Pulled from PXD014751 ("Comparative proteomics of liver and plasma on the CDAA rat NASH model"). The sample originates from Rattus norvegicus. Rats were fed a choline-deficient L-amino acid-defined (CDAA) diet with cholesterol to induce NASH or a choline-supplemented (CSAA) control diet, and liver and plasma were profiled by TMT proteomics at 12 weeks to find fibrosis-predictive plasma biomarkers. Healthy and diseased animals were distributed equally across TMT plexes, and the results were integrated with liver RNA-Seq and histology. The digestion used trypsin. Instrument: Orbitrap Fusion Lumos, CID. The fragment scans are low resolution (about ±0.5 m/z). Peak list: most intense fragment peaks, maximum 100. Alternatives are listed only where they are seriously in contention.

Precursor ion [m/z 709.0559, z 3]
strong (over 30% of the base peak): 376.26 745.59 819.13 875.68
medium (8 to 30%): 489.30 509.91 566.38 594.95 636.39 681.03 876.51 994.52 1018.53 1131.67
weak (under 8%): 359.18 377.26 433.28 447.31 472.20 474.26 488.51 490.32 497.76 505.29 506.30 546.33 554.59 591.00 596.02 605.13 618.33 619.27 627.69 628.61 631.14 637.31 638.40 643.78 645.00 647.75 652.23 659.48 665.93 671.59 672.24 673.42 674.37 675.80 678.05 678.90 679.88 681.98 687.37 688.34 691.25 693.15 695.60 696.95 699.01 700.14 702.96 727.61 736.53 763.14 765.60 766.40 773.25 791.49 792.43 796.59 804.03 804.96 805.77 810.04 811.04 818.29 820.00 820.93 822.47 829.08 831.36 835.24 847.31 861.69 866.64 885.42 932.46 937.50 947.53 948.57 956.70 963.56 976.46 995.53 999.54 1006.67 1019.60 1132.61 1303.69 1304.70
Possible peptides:
1) (+229.16)-MGTSVLEALGDGEFIK(+229.16) (secure, 99%)
Modifications: a TMT 6/10/11-plex tag on the N-terminus and a TMT 6/10/11-plex tag on K16
Error: -3.9 ppm
Matched intensity: 69%
Bonds covered: 9 of 15
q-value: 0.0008
Precursor neutral mass: 2124.146 Da
Marked peaks: y1 376.26 | y1 iso1 377.26 | y2 489.30 | y2 iso1 490.32 | b8 2+ 509.91 | b9 2+ 566.38 | b10 2+ 594.95 | y3 636.39 | y3 iso1 637.31 | b12 2+ 681.03 | b5-H2O 687.37 | b5-H2O iso1 688.34 | b13 2+ 745.59 | y4 765.60 | b14 2+ 819.13 | y5 822.47 | b15 2+ 875.68 | y6 937.50 | b7 947.53 | b7 iso1 948.57 | y7 994.52 | y7 iso1 995.53 | b8 1018.53 | b8 iso1 1019.60 | b9 1131.67 | b9 iso1 1132.61 | b11 1303.69 | b11 iso1 1304.70